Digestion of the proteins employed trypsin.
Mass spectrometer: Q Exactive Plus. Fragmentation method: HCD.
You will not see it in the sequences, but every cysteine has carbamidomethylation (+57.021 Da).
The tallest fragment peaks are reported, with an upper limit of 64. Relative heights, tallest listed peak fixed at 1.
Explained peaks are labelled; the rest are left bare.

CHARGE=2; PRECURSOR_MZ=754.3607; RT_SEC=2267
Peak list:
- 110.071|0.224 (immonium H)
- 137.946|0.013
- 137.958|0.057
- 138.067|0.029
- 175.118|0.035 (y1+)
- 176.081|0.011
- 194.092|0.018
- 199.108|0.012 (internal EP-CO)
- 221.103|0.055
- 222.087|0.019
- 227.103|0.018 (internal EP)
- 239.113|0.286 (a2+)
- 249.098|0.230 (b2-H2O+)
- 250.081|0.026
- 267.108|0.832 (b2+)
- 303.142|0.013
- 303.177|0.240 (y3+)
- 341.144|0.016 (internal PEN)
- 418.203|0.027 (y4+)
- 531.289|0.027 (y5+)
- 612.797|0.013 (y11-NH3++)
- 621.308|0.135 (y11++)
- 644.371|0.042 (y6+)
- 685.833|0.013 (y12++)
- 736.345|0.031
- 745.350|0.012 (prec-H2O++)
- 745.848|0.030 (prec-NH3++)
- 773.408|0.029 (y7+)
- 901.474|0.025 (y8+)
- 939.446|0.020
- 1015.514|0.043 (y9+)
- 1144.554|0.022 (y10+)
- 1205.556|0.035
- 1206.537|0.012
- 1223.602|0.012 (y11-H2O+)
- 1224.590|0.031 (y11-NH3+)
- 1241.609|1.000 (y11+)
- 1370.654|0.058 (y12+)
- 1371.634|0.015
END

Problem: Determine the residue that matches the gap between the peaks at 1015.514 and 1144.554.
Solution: The gap is 129.040, which matches glutamate (E), residue mass 129.043.

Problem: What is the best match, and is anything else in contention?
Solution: HEPENQELLDGAR
Probability: 99%